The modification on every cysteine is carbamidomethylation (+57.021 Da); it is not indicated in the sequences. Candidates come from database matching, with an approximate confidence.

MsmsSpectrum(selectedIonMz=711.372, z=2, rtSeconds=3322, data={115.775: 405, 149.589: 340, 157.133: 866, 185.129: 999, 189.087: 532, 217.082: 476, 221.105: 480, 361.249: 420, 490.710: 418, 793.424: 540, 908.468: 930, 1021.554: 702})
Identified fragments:
y3 +TLK 361.249
y8 908.468
y9 +L 1021.554
b2 +IA 185.129
a2 157.133
internal SE-28 189.087
internal SE 217.082
Interpretation: IASELDTTETTLK
Estimated confidence: 90%
Mods: none
Monoisotopic mass: 1420.7297 Da
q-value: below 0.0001
From protein: Prephenate dehydratase (SPD_1197, A0A0H2ZNC6)
Position in protein: 108-120
Taxon: Streptococcus pneumoniae
Measured neutral mass: 1420.729 Da
Residues whose order the peaks leave open: I1-A2, S3-E4, D6-T10, T11-K13

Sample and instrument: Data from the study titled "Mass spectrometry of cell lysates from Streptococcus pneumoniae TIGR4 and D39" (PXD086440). Species in the dataset: Streptococcus pneumoniae TIGR4 and Streptococcus pneumoniae D39. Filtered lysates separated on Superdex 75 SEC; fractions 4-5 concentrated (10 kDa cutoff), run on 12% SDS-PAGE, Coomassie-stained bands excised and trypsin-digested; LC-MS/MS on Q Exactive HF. Experimental condition: strain: TIGR4; genotype: wild type; material: cell lysate; extract: size-exclusion fractions 4-5, >10 kDa, SDS-PAGE band. Digested with trypsin. MS/MS acquired on Q Exactive HF.